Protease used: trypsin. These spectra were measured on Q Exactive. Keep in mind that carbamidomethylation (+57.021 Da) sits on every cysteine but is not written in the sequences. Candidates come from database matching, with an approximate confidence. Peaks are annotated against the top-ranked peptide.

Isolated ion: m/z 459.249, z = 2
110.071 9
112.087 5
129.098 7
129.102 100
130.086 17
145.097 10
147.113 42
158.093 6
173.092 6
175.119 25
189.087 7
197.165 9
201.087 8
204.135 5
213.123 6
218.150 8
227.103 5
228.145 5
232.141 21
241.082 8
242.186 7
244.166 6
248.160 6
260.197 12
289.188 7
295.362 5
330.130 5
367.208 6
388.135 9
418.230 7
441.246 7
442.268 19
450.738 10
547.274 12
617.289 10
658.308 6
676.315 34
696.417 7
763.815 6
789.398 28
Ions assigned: 147.113 (y1), 218.150 (y2), 289.188 (y3), 418.230 (y4), 547.274 (y5), 676.315 (y6), 789.398 (y7), 242.186 (b2), 129.102 (y1-H2O), 130.086 (y1-NH3), 658.308 (y6-H2O), 450.738 (p-NH3^2), 330.130 (EEA internal), 388.135 (EEE internal)
Rank 1: KIEEEAAK
Certainty: near certain, 99%
Monoisotopic mass: 916.4866 Da | Backbone bonds with an ion: 7 of 7 | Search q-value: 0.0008 | Order taken from the database: none